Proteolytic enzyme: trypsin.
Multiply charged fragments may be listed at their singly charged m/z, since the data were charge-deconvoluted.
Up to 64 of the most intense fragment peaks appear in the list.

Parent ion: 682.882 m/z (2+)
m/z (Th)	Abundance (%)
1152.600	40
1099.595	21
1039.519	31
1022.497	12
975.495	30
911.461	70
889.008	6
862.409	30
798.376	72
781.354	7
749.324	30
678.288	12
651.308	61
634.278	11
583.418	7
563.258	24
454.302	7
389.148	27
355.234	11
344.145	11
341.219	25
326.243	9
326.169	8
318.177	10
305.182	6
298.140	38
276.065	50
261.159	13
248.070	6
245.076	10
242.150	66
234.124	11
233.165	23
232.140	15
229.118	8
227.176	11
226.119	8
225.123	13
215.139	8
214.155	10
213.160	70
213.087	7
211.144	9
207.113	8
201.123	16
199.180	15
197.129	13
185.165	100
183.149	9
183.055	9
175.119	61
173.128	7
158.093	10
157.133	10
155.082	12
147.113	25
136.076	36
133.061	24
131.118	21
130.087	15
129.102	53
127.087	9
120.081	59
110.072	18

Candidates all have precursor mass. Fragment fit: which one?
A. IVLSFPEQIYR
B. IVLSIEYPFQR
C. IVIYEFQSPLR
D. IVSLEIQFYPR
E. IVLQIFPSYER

It is E, IVLQIFPSYER. Compare the matched b and y ions: 5 for A, 5 for B, 5 for C, 3 for D and 9 for E.

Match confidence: 99%
Annotated peaks:
120.081	imm(F)
136.076	imm(Y)
158.093	y1-NH3
175.119	y1
185.165	a2
213.160	b2
214.155	int LQ-CO
233.165	int IF-CO
242.150	int LQ
261.159	int IF
326.243	b3
341.219	int VLQ
355.234	int LQI
454.302	b4
634.278	y5-NH3
651.308	y5
781.354	y6-NH3
798.376	y6
911.461	y7
1022.497	y8-NH3
1039.519	y8
1152.600	y9